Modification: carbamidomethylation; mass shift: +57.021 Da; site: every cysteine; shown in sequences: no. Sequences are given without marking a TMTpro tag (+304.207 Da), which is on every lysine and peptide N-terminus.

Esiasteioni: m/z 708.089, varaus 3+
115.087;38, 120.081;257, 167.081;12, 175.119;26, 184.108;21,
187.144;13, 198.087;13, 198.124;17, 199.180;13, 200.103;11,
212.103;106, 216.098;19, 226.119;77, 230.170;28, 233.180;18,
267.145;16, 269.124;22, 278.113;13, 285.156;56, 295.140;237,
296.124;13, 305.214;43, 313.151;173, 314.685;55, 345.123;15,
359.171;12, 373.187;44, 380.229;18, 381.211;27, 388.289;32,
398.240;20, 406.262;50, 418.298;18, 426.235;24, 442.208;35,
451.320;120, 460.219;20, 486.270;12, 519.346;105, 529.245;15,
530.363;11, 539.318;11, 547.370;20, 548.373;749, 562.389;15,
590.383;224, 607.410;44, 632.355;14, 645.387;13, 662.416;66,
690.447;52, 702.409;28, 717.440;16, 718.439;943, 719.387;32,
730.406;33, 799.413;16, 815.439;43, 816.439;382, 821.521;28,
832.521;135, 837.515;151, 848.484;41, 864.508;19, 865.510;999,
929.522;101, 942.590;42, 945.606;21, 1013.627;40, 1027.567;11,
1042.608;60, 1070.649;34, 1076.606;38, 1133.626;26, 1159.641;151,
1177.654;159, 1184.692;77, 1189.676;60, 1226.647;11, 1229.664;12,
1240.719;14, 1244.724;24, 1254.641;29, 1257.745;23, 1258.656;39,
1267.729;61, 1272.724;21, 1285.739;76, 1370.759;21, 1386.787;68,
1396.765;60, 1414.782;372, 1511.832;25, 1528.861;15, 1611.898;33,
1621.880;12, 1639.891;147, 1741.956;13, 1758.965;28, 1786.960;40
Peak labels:
imm. F: 120.08
int(PN-CO): 184.11
int(NT-H2O): 198.09
int(AQ): 200.10
int(PN): 212.10
int(NT): 216.10
int(GNP): 269.12
int(LGN): 285.16
int(PNT-H2O): 295.14
tag ion: 305.21
int(PNT): 313.15
int(FPN): 359.17
int(QFP): 373.19
int(LLGN): 398.24
b1: 406.26
int(PNTL): 426.24
y1: 451.32
int(FPNT): 460.22
b2: 519.35
y2-H2O: 530.36
int(PNTLL): 539.32
y2: 548.37
a3: 562.39
b3: 590.38
y3-NH3: 645.39
y3: 662.42
a4: 690.45
precursor-NH3^3: 702.41
b4: 718.44
y5: 832.52
a5: 837.52
b5-NH3: 848.48
b5: 865.51
y6: 945.61
b7: 1076.61
b8-H2O: 1159.64
b8: 1177.65
y9-NH3: 1240.72
y9: 1257.75
b9-H2O: 1272.72
b10-NH3: 1386.79
Sequence: TLAQFPNTLLGNPK (very high)
Calculated mass: 2121.2443 Da
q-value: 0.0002
Residues the ladder does not order: P6-N7, L10-G11

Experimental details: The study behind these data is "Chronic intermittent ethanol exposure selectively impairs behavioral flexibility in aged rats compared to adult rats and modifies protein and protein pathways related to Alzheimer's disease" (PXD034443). Species sampled: Rattus norvegicus. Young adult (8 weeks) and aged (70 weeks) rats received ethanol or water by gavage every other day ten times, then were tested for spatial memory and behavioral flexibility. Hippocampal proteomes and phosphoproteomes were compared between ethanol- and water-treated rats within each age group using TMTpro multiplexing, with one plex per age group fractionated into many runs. Recorded for this sample: material: hippocampus; time: aged (70 weeks old at start); tmt mix: ethanol gavage and water gavage rats; fraction: 21. The digestion used trypsin. The instrument in this experiment was Q Exactive HF.